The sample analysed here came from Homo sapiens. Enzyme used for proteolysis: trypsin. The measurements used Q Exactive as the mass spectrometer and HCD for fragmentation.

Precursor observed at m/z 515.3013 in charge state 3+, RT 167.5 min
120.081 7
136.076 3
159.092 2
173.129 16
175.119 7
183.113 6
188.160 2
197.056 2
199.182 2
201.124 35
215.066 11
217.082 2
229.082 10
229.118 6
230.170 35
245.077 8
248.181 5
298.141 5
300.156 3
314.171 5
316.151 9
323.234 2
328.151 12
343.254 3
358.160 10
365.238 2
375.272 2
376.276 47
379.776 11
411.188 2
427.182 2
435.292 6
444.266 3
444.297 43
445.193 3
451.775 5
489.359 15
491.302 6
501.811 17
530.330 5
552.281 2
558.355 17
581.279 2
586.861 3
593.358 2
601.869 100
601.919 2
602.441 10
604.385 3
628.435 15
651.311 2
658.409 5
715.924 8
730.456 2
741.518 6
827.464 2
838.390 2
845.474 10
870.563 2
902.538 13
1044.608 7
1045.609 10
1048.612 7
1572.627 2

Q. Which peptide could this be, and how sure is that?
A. [+42.0106]-ADISLDELIRK[+229.1629], very likely, 95%; [+42.0106]-ADISLDELRIK[+229.1629], long shot, 5%

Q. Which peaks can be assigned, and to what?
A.
m/z 173.129: internal-IS-CO
m/z 183.113: internal-IS-H2O
m/z 201.124: internal-IS
m/z 217.082: internal-DE-CO
m/z 229.082: b2
m/z 229.118: internal-DI
m/z 230.170: tag ion
m/z 245.077: internal-DE
m/z 298.141: internal-DIS-H2O
m/z 314.171: a3
m/z 316.151: internal-DIS
m/z 323.234: y3++
m/z 358.160: internal-LDE
m/z 376.276: y1
m/z 379.776: y4++
m/z 411.188: b4-H2O
m/z 435.292: y5-H2O++
m/z 444.297: y5++
m/z 445.193: internal-SLDE
m/z 501.811: y6++
m/z 558.355: y7++
m/z 593.358: y8-NH3++
m/z 601.869: y8++
m/z 628.435: y3-NH3
m/z 658.409: y9++
m/z 715.924: y10++
m/z 741.518: y4-NH3
m/z 870.563: y5-NH3

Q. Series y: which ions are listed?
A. y1, y3, y4, y5, y6, y7, y8, y9 and y10.

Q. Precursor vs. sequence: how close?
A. Error 0.0 ppm vs. calculated m/z 515.3013.